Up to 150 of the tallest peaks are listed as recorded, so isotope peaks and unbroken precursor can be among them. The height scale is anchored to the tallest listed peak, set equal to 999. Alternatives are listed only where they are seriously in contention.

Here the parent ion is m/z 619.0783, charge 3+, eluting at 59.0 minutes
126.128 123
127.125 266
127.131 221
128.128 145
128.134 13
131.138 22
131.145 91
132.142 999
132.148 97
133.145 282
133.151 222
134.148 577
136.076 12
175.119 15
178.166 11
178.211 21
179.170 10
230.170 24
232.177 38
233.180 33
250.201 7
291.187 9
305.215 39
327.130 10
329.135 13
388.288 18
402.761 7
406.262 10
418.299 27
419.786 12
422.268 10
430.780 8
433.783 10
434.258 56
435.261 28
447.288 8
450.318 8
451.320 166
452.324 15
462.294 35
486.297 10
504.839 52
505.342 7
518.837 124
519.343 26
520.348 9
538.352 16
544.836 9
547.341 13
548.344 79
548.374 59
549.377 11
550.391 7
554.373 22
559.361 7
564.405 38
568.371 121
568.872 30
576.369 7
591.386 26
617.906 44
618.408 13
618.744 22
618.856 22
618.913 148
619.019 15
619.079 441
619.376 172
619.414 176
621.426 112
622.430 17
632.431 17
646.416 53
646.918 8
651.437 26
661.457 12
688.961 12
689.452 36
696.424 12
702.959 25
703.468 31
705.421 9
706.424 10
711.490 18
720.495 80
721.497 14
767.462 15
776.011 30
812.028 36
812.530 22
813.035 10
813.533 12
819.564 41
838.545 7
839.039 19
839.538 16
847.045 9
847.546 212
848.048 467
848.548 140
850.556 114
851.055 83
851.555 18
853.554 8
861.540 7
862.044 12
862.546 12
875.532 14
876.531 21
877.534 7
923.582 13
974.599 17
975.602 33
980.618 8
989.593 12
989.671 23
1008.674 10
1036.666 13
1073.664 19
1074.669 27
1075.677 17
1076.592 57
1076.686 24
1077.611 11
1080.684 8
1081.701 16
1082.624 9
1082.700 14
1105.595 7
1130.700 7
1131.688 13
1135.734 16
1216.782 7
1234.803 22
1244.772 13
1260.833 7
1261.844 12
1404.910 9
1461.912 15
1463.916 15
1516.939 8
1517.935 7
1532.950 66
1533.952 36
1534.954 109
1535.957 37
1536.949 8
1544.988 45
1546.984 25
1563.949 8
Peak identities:
  451.320 y1
  564.405 y2
  621.426 y3
  720.495 y4
  819.564 y5
  989.671 y7
  711.490 y8 2+
  434.258 b1
  433.783 b2 2+
  923.582 b3
  462.294 b3 2+
  1036.666 b4
  518.837 b4 2+
  1135.734 b5
  568.371 b5 2+
  1234.803 b6
  646.416 b7 2+
  1404.910 b8
  702.959 b8 2+
  703.468 y4-NH3
  559.361 b5-H2O 2+
  1216.782 b6-H2O
  406.262 a1
  1008.674 a4
  619.079 p 3+
  305.215 cleaved tag
  126.128 tag reporter
  127.125 tag reporter
  127.131 tag reporter
  128.128 tag reporter
  128.134 tag reporter
  131.138 tag reporter
  131.145 tag reporter
  132.142 tag reporter
  132.148 tag reporter
  133.145 tag reporter
  133.151 tag reporter
  134.148 tag reporter
  435.261 b1 13C
  452.324 y1 13C
  519.343 b4 2+ 13C
  568.872 b5 2+ 13C
  619.414 p 3+ 13C
  622.430 y3 13C
  646.918 b7 2+ 13C
  721.497 y4 13C
Possible sequences:
  [TMTpro]-EK[TMTpro]GIVVGIK[TMTpro] | 99%
Mods: a TMTpro tag on the N-terminus, a TMTpro tag on K2 and a TMTpro tag on K9
Formula: C67[13C]21H154N14[15N]6O21
Error: +0.4 ppm
Explained intensity: 61%
Cleavages seen: 8 of 8
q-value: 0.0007
Protein match: Fructose-bisphosphate aldolase B (Aldob, Q91Y97)
Protein positions: 100-108
Protein's organism: Mus musculus
Precursor neutral mass: 1854.213 Da
Order not fixed by the main ion series: none

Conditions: Organism(s): Mus musculus. Sample conditions: strain: 3T3-L1; material: preadipocytes; method: TMTpro labelling, no fractionation. For digestion, trypsin was used. For these spectra the fragmentation method was HCD.